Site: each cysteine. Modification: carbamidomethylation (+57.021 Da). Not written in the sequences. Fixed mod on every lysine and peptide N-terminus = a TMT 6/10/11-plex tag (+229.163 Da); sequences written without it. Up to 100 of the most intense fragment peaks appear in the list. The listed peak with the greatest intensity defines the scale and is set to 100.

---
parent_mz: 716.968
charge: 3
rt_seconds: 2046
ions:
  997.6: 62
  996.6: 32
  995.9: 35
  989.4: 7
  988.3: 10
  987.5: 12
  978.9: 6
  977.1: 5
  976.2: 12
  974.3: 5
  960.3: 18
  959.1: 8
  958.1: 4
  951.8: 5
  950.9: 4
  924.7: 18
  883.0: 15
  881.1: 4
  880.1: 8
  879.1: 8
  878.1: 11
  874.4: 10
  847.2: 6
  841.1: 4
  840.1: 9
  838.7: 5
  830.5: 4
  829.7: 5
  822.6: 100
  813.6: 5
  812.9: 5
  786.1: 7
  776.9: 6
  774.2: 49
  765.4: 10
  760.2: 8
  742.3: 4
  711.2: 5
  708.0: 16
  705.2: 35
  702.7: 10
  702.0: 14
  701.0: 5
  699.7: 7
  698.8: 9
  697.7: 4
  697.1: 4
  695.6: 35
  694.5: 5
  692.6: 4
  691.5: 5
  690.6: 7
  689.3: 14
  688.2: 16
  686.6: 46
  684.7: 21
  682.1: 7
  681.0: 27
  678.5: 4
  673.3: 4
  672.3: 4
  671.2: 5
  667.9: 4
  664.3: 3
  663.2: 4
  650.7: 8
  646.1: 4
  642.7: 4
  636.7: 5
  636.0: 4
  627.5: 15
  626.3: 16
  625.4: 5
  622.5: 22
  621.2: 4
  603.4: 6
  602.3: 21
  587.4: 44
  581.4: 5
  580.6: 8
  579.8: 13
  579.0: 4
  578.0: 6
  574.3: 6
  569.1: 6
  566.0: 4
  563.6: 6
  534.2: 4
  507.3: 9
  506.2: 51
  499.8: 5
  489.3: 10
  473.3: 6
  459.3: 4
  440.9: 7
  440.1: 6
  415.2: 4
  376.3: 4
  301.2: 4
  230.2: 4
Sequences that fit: no peptide assigned
Precursor neutral mass: 2147.882 Da

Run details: Sample organism: Homo sapiens. Conditions of this sample: run type: fraction series; material: hiPSC-derived pancreatic endocrine cells and adult pancreatic islets (mixed in TMT pool); extract: basic pH reversed-phase peptide fraction. The protein sample was treated with trypsin for digestion. The instrument in this experiment was Orbitrap Fusion; ions were fragmented by CID. Expect fragment mass errors of up to 0.5 m/z.